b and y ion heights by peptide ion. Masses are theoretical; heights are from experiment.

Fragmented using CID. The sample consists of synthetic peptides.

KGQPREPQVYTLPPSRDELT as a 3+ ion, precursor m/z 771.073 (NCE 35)
233.1496	1	y2+
284.1717	1	b5++
314.1823	1	b3+
317.1638	1	y5++
348.6930	1	b6++
362.1922	1	y3+
397.2194	1	b7++
409.2061	1	y7++
411.2350	1	b4+
457.7325	19	y8++
461.2487	2	b8++
477.2191	1	y4+
510.7829	4	b9++
514.2745	1	y9++
567.3362	4	b5+
592.3146	8	b10++
642.8384	11	b11++
646.3301	2	y11++
696.3787	3	b6+
699.3804	100	b12++
720.3522	5	y6+
747.9068	7	b13++
793.4315	1	b7+
796.4332	2	b14++
808.4199	1	y14++
817.4050	9	y7+
914.4578	97	y8+
917.9998	2	b16++
921.4901	2	b8+
950.9918	1	y16++
975.5132	4	b17++
999.5182	5	y17++
1020.5585	3	b9+
1027.5419	6	y9+
1040.0345	5	b18++
1063.5475	1	y18++
1092.0582	14	y19++
1096.5765	9	b19++
1128.5895	6	y10+
1183.6218	1	b10+
1284.6696	2	b11+
1291.6528	2	y11+
1390.7213	1	y12+
1397.7535	5	b12+
1494.8064	1	b13+
1518.7799	1	y13+
1615.8326	1	y14+

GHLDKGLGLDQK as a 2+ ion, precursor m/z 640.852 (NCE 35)
195.0876	11	b2+
275.1714	26	y2+
308.1717	16	b3+
337.1976	1	y6++
361.2032	1	b7++
390.1983	6	y3+
423.1987	22	b4+
446.2560	1	b9++
487.2693	2	y9++
503.2824	6	y4+
503.7694	6	b10++
543.8113	9	y10++
551.2936	9	b5+
560.3038	15	y5+
567.7988	6	b11++
608.3151	29	b6+
612.3408	5	y11++
673.3879	4	y6+
721.3992	14	b7+
730.4094	26	y7+
778.4206	5	b8+
858.5043	27	y8+
891.5047	11	b9+
973.5313	28	y9+
1006.5316	100	b10+
1086.6154	31	y10+
1134.5902	8	b11+

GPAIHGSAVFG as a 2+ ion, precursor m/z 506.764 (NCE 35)
155.0815	1	b2+
223.1077	52	y2+
226.1186	1	b3+
267.1452	1	b6++
310.6612	1	b7++
322.1761	3	y3+
337.6665	1	y7++
339.2027	3	b4+
346.1797	1	b8++
393.2133	1	y4+
394.2085	1	y8++
395.7140	5	b9++
429.7271	1	y9++
469.2481	98	b10++
476.2616	8	b5+
478.2534	2	y10++
480.2453	1	y5+
533.2831	1	b6+
537.2667	3	y6+
620.3151	3	b7+
674.3256	7	y7+
691.3522	8	b8+
787.4097	1	y8+
790.4206	100	b9+
858.4468	1	y9+
937.4890	1	b10+

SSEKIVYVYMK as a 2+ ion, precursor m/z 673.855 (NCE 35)
273.1501	2	b5++
278.1533	11	y2+
304.1139	5	b3+
352.1778	3	y5++
404.2160	1	b7++
432.2089	15	b4+
441.2166	25	y3+
453.7502	2	b8++
458.2541	12	y7++
522.3015	21	y8++
535.2819	3	b9++
540.2850	18	y4+
545.2930	55	b5+
586.8228	19	y9++
630.3389	19	y10++
644.3614	25	b6+
703.3484	43	y5+
802.4167	100	y6+
807.4247	12	b7+
906.4931	28	b8+
915.5009	86	y7+
1043.5958	18	y8+
1069.5564	19	b9+
1172.6384	10	y9+
1200.5969	13	b10+

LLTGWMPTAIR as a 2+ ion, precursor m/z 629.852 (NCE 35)
227.1754	12	b2+
279.1739	1	y5++
288.2030	3	y2+
328.2231	8	b3+
344.6942	1	y6++
359.2401	2	y3+
385.2445	4	b4+
437.7338	5	y7++
460.2878	1	y4+
466.2446	1	y8++
516.7684	67	y9++
557.3406	100	y5+
571.3239	36	b5+
573.3104	6	y10++
688.3810	79	y6+
702.3643	44	b6+
799.4171	1	b7+
874.4604	31	y7+
900.4648	1	b8+
931.4818	33	y8+
971.5019	4	b9+
1032.5295	63	y9+
1084.5859	6	b10+
1145.6135	1	y10+

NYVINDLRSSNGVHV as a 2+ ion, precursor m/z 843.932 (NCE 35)
255.1452	13	y2+
278.1135	4	b2+
350.1747	2	y7++
354.2136	4	y3+
377.1819	16	b3+
411.2350	17	y4+
428.2252	30	y8++
490.2660	5	b4+
525.2780	23	y5+
538.2802	7	b9++
542.2807	11	y10++
581.7962	8	b10++
599.3022	23	y11++
604.3090	4	b5+
612.3100	27	y6+
667.3284	6	b12++
699.3420	25	y7+
705.3784	14	y13++
719.3359	10	b6+
785.3920	100	b14++
786.9101	13	y14++
832.4199	1	b7+
855.4431	4	y8+
968.5272	20	y9+
988.5211	11	b8+
1075.5531	4	b9+
1083.5542	7	y10+
1162.5851	4	b10+
1197.5970	17	y11+
1276.6281	7	b11+
1310.6812	9	y12+
1333.6495	3	b12+
1409.7495	6	y13+
1432.7179	61	b13+

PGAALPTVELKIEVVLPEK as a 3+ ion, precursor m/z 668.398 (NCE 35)
187.1077	1	y3++
226.1186	10	b3+
276.1554	5	y2+
297.1557	15	b4+
342.7182	5	y6++
373.2082	24	y3+
407.2395	3	y7++
410.2398	26	b5+
463.7815	3	y8++
486.2922	14	y4+
539.3188	10	b11++
584.3710	13	y10++
585.3607	16	y5+
608.3402	9	b7+
648.8923	14	y11++
660.3821	3	b13++
684.4291	9	y6+
698.4265	8	y12++
707.4086	10	b8+
759.4505	91	b15++
797.4767	100	y14++
813.4716	14	y7+
815.9926	18	b16++
836.4512	27	b9+
854.0187	35	y15++
864.5189	14	b17++
889.5373	37	y16++
925.0558	27	y17++
926.5557	29	y8+
929.0402	10	b18++
949.5353	10	b10+
953.5666	45	y18++
1054.6506	7	y9+
1077.6302	6	b11+
1167.7347	2	y10+
1190.7144	3	b12+
1296.7773	1	y11+
1418.8253	1	b14+
1517.8938	1	b15+

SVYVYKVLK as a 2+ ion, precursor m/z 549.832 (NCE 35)
187.1077	6	b2+
244.1838	1	y4++
260.1969	2	y2+
325.7154	1	y5++
350.1711	11	b3+
359.2653	3	y3+
370.7025	1	b6++
375.2496	1	y6++
420.2367	1	b7++
449.2395	4	b4+
456.7813	100	y7++
487.3603	4	y4+
506.3155	4	y8++
612.3028	1	b5+
650.4236	32	y5+
740.3978	1	b6+
749.4920	21	y6+
839.4662	4	b7+
912.5553	42	y7+
952.5502	5	b8+
1011.6237	1	y8+

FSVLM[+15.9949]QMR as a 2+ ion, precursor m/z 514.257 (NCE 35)
175.1190	48	y1+
235.1077	22	b2+
291.1303	1	y4++
306.1594	14	y2+
334.1761	11	b3+
347.6724	6	y5++
397.2066	53	y6++
434.2180	25	y3+
440.7226	9	y7++
447.2602	13	b4+
581.2534	69	y4+
594.2956	7	b5+
694.3375	100	y5+
722.3542	5	b6+
793.4059	57	y6+
853.3947	21	b7+
880.4379	16	y7+

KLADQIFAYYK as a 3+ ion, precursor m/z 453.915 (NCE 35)
147.1128	1	y1+
157.1153	1	b3++
237.1234	1	y3++
242.1863	1	b2+
272.6419	6	y4++
278.6581	8	b5++
310.1761	4	y2+
313.2234	4	b3+
335.2001	36	b6++
346.1761	78	y5++
402.7182	9	y6++
408.7343	27	b7++
428.2504	4	b4+
444.2529	19	b8++
466.7475	1	y7++
473.2395	20	y3+
524.2609	2	y8++
525.7845	2	b9++
544.2766	47	y4+
556.3090	71	b5+
559.7795	1	y9++
607.3162	2	b10++
616.3215	2	y10++
669.3930	43	b6+
691.3450	100	y5+
804.4291	6	y6+
816.4614	2	b7+
887.4985	1	b8+
1047.5145	1	y8+
1050.5619	1	b9+
1118.5516	1	y9+